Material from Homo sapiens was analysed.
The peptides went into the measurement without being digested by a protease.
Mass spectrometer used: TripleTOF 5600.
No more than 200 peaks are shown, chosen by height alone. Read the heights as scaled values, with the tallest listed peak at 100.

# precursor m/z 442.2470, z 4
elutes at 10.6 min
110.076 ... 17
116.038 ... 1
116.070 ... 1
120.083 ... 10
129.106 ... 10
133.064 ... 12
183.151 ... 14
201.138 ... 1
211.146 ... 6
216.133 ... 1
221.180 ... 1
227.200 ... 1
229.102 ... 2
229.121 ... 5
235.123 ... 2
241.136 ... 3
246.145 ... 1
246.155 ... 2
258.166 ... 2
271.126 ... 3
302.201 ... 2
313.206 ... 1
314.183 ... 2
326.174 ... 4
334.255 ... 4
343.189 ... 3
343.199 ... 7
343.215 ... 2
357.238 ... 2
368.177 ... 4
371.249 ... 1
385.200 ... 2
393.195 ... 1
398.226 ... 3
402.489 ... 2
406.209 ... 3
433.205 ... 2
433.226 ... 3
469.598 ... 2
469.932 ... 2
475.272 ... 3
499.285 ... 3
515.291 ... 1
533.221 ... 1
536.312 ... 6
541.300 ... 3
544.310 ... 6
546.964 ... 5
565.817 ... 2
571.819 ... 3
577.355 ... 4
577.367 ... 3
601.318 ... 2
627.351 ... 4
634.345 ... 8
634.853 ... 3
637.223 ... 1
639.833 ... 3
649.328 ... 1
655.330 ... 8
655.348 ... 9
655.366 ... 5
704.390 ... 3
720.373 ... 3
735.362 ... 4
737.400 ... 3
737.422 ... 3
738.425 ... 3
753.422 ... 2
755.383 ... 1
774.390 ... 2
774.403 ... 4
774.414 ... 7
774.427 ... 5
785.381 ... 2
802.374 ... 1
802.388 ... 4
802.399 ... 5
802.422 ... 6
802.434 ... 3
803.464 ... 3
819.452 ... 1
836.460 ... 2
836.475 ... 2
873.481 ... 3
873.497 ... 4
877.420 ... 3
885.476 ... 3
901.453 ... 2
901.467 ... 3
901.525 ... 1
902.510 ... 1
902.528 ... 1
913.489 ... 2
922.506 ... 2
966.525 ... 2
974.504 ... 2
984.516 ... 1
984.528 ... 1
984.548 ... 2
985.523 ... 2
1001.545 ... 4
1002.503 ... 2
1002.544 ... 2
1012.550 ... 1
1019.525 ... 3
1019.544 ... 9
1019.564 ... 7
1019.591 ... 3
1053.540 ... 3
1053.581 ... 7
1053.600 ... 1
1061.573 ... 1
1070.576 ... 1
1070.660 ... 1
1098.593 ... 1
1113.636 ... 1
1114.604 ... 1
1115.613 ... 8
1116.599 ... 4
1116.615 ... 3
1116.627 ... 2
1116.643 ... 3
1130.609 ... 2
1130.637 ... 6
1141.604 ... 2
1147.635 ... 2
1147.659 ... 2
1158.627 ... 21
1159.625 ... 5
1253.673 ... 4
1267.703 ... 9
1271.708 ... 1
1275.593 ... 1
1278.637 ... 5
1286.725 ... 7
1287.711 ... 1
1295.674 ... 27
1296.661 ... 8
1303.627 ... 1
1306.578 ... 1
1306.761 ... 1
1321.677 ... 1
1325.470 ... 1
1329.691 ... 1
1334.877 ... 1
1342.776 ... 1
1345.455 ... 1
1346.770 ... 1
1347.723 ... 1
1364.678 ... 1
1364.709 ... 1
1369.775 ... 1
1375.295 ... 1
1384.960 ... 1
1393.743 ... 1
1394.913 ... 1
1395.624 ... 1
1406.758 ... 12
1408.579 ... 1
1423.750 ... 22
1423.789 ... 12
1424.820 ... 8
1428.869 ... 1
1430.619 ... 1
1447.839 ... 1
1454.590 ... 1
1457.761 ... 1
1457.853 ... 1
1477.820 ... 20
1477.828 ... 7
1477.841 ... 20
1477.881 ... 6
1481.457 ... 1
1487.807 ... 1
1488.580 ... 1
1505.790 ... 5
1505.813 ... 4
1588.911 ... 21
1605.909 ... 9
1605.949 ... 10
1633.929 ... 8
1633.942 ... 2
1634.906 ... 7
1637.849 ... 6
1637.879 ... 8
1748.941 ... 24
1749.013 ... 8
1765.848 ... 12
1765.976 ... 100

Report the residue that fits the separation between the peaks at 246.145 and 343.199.
Difference 97.054, in line with proline (P) (residue mass 97.053).

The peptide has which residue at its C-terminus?
That is asparagine (N).

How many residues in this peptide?
Its length is 15 residues.

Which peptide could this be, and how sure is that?
KPMRAAQFVTRHPIN, probability 0.99

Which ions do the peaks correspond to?
1765.976 (precursor), 1423.789 (b12), 1406.758 (b12-NH3), 133.064 (y1), 120.083 (imm. F), 1605.949 (a14), 1637.879 (y14), 1633.929 (b14), 1634.906 (b14 M+1), 343.199 (y3), 1286.725 (b11), 1130.637 (b10), 655.366 (b6), 229.121 (y2-NH3), 627.351 (y11(2+)), 326.174 (y3-NH3), 1253.673 (y11), 737.400 (y6), 475.272 (b12(3+)), 720.373 (y6-NH3), 565.817 (b10(2+)), 913.489 (b8-NH3), 966.525 (y8-NH3), 836.475 (y7), 515.291 (b9(2+)), 819.452 (y14(2+)), 246.145 (y2), 1012.550 (b9-NH3), 1113.636 (b10-NH3), 116.038 (y1-NH3), 1287.711 (b11 M+1)